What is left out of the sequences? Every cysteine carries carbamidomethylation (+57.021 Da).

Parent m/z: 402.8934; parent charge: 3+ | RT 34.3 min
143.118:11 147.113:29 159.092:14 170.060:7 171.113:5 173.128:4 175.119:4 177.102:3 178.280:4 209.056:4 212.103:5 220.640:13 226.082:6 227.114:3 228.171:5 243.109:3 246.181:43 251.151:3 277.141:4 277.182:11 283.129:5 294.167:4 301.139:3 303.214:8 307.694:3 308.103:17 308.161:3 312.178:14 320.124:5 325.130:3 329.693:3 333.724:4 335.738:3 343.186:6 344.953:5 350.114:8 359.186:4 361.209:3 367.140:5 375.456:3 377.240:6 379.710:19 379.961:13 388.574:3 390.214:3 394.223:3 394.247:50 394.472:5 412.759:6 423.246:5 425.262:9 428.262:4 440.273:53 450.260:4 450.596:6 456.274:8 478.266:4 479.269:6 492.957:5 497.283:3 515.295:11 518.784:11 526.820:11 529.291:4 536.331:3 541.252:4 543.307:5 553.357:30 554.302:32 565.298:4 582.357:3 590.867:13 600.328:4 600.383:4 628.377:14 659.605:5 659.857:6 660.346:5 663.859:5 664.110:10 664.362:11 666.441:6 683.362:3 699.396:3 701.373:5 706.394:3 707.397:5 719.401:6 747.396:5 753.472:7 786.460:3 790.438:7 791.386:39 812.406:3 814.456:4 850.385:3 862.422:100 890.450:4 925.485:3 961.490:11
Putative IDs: {"VAMRALGFDVK": "99%"}
Elemental formula: C54H91N15O14S
Precursor error: -0.6 ppm
Explained intensity: 17%
Cleavages seen: 8 of 10
Measured neutral mass: 1205.658 Da
Matched peaks:
a2	143.118
y1	147.113
b2	171.113
y2-H2O	228.171
y2	246.181
y3	361.209
y9^2	518.784
b5	529.291
y10^2	554.302
y5	565.298
b7	699.396
b9	961.490

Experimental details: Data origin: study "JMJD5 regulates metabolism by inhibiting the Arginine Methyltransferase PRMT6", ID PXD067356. Species in the dataset: Homo sapiens and Mus musculus. Conditions of this sample: genotype: JMJD5 catalytically dead mutant. Digestion: trypsin. MS/MS on Orbitrap Fusion Lumos, fragmentation by HCD.